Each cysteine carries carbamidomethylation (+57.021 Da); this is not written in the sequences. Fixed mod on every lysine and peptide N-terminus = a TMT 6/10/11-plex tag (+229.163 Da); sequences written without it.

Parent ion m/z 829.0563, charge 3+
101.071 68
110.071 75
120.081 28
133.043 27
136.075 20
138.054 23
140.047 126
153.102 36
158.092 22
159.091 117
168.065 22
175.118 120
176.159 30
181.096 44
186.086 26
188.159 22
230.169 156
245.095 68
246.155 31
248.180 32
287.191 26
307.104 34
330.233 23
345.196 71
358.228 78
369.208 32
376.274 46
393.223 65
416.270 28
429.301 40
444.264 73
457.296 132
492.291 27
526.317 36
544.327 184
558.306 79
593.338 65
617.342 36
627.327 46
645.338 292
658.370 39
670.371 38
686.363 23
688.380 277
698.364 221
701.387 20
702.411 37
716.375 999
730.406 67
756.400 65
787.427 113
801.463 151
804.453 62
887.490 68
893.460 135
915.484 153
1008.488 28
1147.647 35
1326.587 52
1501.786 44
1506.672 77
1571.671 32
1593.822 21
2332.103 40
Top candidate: GAVSWGQPM(+15.99)CGTDHYTVFAR
Estimated confidence: 99%
Could also be: none
Modified residues: oxidation on M9; Calculated monoisotopic mass: 2484.1517 Da; Intensity explained: 40%; Bond coverage: 16 of 19; Taxon: Nematostella vectensis; Measured neutral mass: 2484.147 Da
Peak identities:
y1 175.12
y2 246.16
y3 393.22
y4 492.29
y5 593.34
y6 756.40
y7 893.46
y8 1008.49
y11 1326.59
b1 287.19
b2 358.23
b3 457.30
b4 544.33
b5 730.41
b6 787.43
b7 915.48
y1-NH3 158.09
y13-CH4SO 1506.67
b4-H2O 526.32
a2 330.23
a3 429.30
a5 702.41
a7 887.49
imm. Q 101.07
imm. H 110.07
imm. F 120.08
imm. C(cam) 133.04
imm. Y 136.08
imm. W 159.09
whole tag 230.17

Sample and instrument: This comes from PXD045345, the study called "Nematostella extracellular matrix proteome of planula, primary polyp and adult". Sampled organism(s): Nematostella vectensis. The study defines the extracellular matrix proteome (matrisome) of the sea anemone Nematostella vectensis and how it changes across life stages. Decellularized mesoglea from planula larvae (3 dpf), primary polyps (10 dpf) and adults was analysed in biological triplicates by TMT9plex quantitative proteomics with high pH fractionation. The sample: material: decellularized mesoglea (extracellular matrix). Digest: trypsin. MS instrument: Q Exactive.